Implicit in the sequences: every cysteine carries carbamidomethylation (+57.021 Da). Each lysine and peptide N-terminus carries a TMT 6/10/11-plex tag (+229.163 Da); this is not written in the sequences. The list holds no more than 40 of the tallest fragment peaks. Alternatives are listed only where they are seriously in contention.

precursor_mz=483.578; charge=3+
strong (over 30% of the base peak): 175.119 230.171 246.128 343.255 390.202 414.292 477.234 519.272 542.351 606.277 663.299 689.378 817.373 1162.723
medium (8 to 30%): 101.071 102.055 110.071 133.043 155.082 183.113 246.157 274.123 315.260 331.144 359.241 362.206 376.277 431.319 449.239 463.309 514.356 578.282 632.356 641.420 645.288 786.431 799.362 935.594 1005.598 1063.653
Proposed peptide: CSEGPGLCLAR, confident
Modifications: only the fixed ones
Theoretical neutral mass: 1447.7115 Da
Intensity explained: 69%
Bond coverage: 10 of 10
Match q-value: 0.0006
Observed mass: 1447.712 Da
Residues the ladder does not order: none
Assigned peaks:
intact tag 230.171
y6 689.378
y4 519.272
b4 663.299
y1 175.119
b3 606.277
b2 477.234
b1 390.202
b6 817.373
int. LC-CO 246.128
y5 632.356
y7 786.431
y3 359.241
a3 578.282
int. GP 155.082
y2 246.157
imm C(cam) 133.043
int. LC 274.123
a1 362.206
a2 449.239
b6-H2O 799.362
imm E 102.055
b4-H2O 645.288
int. GLC 331.144

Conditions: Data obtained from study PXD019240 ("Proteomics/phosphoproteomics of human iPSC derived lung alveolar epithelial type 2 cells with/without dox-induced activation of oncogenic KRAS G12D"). The analysed material came from Homo sapiens. Sample details: strain: iPSC line with NKX2-1 GFP and SFTPC tdTomato reporters; material: iPSC-derived alveolar epithelial type 2 cells; genotype: doxycycline-inducible KRAS G12D in AAVS1; extract: whole proteome; tmt mix: doxycycline vs vehicle. Enzymatic digestion was performed using trypsin. Spectra from Q Exactive HF-X. Fragment peaks have been charge-reduced to 1+ wherever their charge could be determined.